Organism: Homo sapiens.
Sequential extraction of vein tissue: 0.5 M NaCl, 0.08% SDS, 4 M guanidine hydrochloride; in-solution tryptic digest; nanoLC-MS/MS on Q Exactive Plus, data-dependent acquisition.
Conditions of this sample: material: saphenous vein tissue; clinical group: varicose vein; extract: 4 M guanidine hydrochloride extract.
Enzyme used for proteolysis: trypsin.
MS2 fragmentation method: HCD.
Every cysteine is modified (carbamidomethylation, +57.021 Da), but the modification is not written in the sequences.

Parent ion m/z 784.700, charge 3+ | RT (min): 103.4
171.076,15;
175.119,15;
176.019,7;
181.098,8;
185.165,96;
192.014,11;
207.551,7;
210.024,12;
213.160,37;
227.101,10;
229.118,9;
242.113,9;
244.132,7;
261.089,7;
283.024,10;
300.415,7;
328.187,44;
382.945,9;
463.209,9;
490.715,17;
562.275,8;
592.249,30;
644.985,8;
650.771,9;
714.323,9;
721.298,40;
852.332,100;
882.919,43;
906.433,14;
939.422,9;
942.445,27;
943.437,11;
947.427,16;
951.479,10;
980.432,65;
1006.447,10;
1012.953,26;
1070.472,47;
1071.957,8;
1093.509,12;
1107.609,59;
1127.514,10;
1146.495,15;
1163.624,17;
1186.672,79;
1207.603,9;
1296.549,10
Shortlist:
* VLDMEGKDEELIKMEEQCR (prob. 99%)
Modifications: only the fixed ones
Monoisotopic mass: 2351.0807 Da
Matched intensity: 60%
Backbone bonds with an ion: 12 of 18
Protein: Filamin A-interacting protein 1-like (FILIP1L, Q4L180)
Protein's organism: Homo sapiens
Ions assigned: 852.332 -> y(6) | 185.165 -> a(2) | 980.432 -> y(7) | 1070.472 -> y(17)^2 | 328.187 -> b(3) | 882.919 -> y(14)^2 | 721.298 -> y(5) | 213.160 -> b(2) | 592.249 -> y(4) | 1012.953 -> y(16)^2 | 490.715 -> y(7)^2 | 947.427 -> y(15)^2 | 1146.495 -> b(10) | 175.119 -> y(1) | 1093.509 -> y(8) | 463.209 -> y(3) | 229.118 -> internal LD | 261.089 -> internal ME